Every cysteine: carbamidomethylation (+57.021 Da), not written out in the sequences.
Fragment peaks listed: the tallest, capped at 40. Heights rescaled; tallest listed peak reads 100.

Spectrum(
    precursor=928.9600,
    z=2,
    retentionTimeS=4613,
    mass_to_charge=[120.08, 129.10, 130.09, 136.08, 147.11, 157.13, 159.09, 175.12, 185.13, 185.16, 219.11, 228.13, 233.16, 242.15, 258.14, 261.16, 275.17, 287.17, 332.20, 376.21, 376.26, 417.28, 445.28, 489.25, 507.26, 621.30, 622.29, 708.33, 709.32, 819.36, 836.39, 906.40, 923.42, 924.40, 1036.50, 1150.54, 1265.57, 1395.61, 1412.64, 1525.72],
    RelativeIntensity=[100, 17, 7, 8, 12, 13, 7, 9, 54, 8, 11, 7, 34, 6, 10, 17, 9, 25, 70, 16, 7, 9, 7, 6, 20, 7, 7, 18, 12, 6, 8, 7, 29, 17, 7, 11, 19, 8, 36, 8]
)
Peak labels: 120.08: immonium F; 332.20: b3; 185.13: b2; 1412.64: y12; 233.16: internal FI-CO; 923.42: y8; 507.26: y4; 1265.57: y11; 708.33: y6; 261.16: internal FI; 129.10: y1-H2O; 376.21: y3; 157.13: a2; 147.11: y1; 1150.54: y10; 219.11: internal AF; 258.14: y2-NH3; 417.28: a4; 275.17: y2; 1525.72: y13; 836.39: y7; 1395.61: y12-NH3; 621.30: y5; 906.40: y8-NH3; 445.28: b4; 130.09: y1-NH3; 1036.50: y9; 228.13: internal NL; 819.36: y7-NH3; 489.25: y4-H2O
Peptide call: IAFIFN[Deamidated]NLSQSNMTQK
Confidence: strong, 90%
Other candidates: IAFIFNN[Deamidated]LSQSNMTQK, very weak, 10%
The fragments leave the site open.
Mods: deamidation on N6
Calculated mass: 1855.9138 Da
Share of listed intensity explained: 85%
Source protein: CCR4-NOT transcription complex subunit 1 (Cnot1, Q6ZQ08)
Residues: 1098-1113
Organism: Mus musculus

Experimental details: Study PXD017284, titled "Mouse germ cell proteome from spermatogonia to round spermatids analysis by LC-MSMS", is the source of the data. The sample was obtained from Mus musculus. Conditions of this sample: material: male germ cells; fraction: fraction 5. The peptides result from digestion with trypsin. Run on Q Exactive HF, fragmented with HCD.